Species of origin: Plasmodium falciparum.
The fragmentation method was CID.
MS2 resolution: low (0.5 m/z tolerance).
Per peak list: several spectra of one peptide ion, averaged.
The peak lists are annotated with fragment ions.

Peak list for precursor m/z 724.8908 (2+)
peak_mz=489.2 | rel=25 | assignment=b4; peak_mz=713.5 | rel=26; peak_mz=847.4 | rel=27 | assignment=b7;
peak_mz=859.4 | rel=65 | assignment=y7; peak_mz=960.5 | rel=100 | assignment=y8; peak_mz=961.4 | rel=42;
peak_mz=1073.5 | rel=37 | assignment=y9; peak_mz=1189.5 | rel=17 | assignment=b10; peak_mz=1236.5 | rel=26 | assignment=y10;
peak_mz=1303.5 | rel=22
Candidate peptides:
  IVYLTEQNNNLK | 0.99
Molecular formula: C64H105N17O21
Monoisotopic mass: 1447.7671 Da
Residues whose order the peaks leave open: I1-V2, E6-Q7, L11-K12